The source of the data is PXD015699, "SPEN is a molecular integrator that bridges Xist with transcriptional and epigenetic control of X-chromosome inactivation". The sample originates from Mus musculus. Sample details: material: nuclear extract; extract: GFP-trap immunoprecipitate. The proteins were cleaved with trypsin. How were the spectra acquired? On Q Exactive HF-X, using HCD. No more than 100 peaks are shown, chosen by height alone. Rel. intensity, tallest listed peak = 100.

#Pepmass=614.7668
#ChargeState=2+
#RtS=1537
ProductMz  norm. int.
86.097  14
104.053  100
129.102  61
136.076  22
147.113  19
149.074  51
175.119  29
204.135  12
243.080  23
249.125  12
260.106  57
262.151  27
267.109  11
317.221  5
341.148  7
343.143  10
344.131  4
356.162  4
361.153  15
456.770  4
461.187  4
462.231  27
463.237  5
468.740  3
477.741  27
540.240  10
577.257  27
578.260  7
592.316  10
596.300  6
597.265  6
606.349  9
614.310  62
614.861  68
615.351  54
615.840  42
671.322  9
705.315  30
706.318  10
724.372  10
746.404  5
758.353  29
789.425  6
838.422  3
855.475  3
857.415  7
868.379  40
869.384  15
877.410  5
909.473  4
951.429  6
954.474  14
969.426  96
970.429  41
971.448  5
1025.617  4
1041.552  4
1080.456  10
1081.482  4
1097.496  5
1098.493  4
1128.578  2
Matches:
1. MQTYQDAESR (confident, 99%)
Monoisotopic mass: 1227.5190 Da
Error: +0.0 ppm
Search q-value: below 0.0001
Protein: 5'-nucleotidase domain containing 2 (Nt5dc2, A0A2I3BR81)
Residues: 444-453
Species: Mus musculus
Measured neutral mass: 1227.519 Da
Interpreted peaks:
175.119  y1
262.151  y2
462.231  y4
577.257  y5
705.315  y6
868.379  y7
969.426  y8
260.106  b2
361.153  b3
1080.456  y9-NH3
540.240  y9-H2O^2+
243.080  b2-NH3
343.143  b3-H2O
344.131  b3-NH3
104.053  imm. M
136.076  imm. Y
463.237  y4 iso1
578.260  y5 iso1
706.318  y6 iso1
869.384  y7 iso1
970.429  y8 iso1